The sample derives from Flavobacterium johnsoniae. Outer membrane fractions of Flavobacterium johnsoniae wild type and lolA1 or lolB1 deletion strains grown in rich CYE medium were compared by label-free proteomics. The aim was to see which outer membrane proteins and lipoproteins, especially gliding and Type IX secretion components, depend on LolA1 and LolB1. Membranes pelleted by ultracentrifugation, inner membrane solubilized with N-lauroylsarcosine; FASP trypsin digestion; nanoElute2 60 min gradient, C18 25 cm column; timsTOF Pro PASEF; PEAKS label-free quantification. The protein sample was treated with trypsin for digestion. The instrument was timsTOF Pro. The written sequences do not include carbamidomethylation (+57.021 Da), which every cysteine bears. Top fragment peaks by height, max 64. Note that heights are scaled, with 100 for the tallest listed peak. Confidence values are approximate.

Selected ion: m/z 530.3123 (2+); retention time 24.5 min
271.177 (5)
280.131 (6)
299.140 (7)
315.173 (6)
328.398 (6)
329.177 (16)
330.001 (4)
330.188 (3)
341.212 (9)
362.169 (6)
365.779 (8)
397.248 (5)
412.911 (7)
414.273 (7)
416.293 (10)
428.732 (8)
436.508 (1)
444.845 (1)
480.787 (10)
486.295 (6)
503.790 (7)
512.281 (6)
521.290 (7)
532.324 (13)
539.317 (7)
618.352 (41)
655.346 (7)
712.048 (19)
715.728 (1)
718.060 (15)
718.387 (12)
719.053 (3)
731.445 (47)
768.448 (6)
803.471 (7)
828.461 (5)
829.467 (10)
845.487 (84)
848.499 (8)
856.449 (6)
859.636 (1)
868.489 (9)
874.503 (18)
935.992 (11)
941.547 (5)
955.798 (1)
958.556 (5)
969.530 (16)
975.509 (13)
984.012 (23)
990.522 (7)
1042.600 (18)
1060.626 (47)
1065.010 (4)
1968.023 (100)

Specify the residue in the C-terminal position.
Arginine, symbol R.

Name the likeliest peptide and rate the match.
TLNLSDKLR
Est. probability: 99%

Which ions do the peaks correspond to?
416.293 = y3; 618.352 = y5; 731.445 = y6; 845.487 = y7; 958.556 = y8; 329.177 = b3; 271.177 = y2-17; 828.461 = y7-17; 941.547 = y8-17; 868.489 = b8-17; 341.212 = LNL internal

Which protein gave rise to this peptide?
Ribosomal RNA small subunit methyltransferase A (rsmA, A5FLP4), residues 222 to 230.

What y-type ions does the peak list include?
y3, y5, y6, y7 and y8.

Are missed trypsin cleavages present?
Yes, 1; the enzyme did not cut after K7.

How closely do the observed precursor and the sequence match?
Calculated m/z 530.3115 implies an error of +1.5 ppm.